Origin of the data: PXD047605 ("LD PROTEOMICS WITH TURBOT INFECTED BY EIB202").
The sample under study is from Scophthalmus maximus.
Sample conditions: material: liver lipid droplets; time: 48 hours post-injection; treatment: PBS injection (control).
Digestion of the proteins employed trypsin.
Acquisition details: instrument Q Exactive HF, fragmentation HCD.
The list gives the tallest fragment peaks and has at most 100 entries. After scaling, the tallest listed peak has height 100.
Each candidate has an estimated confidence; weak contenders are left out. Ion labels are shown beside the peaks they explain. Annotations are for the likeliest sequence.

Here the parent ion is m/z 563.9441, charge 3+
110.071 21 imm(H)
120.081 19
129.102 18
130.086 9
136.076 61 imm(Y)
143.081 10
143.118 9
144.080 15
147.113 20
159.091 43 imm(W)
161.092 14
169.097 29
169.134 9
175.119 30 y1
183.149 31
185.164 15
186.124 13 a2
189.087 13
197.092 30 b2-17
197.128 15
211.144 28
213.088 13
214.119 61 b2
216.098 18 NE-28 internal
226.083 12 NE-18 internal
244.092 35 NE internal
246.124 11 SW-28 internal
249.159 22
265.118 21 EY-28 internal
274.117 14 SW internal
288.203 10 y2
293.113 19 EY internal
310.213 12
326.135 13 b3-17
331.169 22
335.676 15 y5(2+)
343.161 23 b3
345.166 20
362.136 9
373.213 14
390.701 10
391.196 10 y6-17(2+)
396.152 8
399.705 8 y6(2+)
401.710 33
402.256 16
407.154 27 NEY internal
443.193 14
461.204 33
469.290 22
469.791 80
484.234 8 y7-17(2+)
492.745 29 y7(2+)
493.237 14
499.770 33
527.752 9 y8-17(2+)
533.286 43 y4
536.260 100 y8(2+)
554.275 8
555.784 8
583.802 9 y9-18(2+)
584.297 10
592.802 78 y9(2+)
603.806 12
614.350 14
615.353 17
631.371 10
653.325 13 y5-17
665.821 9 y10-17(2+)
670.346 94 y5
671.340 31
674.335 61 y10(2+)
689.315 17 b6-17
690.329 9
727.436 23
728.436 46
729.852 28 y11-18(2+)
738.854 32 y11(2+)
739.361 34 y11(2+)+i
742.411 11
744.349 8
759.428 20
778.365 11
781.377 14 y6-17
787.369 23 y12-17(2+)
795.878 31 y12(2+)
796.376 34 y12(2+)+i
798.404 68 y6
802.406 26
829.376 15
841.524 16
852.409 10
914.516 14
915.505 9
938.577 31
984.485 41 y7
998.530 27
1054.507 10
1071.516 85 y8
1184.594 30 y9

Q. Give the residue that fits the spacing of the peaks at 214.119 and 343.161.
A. The step is 129.042; glutamate (E) has residue mass 129.043 and matches it.

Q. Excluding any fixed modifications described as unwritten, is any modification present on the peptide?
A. No, none to report.

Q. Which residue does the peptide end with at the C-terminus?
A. Arginine [R].

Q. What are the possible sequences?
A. VNEYLSWQHMNLR (very strong)